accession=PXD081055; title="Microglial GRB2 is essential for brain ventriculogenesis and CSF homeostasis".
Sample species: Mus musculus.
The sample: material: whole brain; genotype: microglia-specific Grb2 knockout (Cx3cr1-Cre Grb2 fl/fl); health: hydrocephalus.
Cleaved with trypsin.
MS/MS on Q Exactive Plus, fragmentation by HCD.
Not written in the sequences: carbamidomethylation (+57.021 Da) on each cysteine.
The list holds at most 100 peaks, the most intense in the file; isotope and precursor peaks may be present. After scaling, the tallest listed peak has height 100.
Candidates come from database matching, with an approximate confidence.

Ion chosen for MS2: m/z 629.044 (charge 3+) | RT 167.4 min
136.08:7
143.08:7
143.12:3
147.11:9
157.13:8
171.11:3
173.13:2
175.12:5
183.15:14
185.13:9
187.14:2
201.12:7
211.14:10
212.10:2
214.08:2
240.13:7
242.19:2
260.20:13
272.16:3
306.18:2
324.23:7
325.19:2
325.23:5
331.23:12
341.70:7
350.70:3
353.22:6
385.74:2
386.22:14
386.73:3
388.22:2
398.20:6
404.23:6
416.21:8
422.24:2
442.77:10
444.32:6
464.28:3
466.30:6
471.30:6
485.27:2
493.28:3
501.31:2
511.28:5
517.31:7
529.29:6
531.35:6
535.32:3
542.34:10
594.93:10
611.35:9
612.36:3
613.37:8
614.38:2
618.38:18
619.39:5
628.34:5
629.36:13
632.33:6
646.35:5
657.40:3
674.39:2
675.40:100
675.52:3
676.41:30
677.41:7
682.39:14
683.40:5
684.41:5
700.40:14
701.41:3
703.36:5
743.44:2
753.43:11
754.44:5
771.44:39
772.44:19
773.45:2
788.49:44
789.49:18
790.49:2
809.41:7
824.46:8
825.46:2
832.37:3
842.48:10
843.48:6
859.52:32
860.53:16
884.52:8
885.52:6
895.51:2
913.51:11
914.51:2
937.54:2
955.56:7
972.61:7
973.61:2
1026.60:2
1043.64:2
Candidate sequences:
  AAPILFASAALALGSSLALK (confidence 99%)
Calculated mass: 1884.1084 Da
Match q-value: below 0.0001
Protein match: Synaptic vesicle glycoprotein 2A (Sv2a, Q9JIS5)
Position in protein: 713-732
Precursor neutral mass: 1884.110 Da
Interpreted peaks:
- y7, 675.40
- y8, 788.49
- b8, 771.44
- y9, 859.52
- y7 M+1, 676.41
- b8 M+1, 772.44
- y8 M+1, 789.49
- y6, 618.38
- y9 M+1, 860.53
- internal PI-CO, 183.15
- y2, 260.20
- y3, 331.23
- b8-H2O, 753.43
- b10, 913.51
- internal PI, 211.14
- b9, 842.48
- internal PILFA, 542.34
- y1, 147.11
- internal AL, 185.13
- b9-H2O, 824.46
- internal AL-CO, 157.13
- b6, 613.37
- y10, 972.61
- internal PIL, 324.23
- y7 M+2, 677.41
- b2, 143.08
- internal SL, 201.12
- b3, 240.13
- y4, 444.32
- b9 M+1, 843.48
- y5, 531.35
- b4, 353.22
- internal PILF, 471.30
- a10, 885.52
- b5, 466.30
- b7, 684.41
- b8-H2O M+1, 754.44
- y6 M+1, 619.39
- internal LG, 171.11
- internal SLA, 272.16
- y7-H2O, 657.40
- internal LG-CO, 143.12
- b10 M+1, 914.51
- y10 M+1, 973.61
- y11, 1043.64
- y8-H2O^2, 385.74
- b11, 1026.60
- b8 M+2, 773.45
- y8 M+2, 790.49
- b6 M+1, 614.38
- internal SL-CO, 173.13
- y2-H2O, 242.19
- a8, 743.44
- b10-H2O, 895.51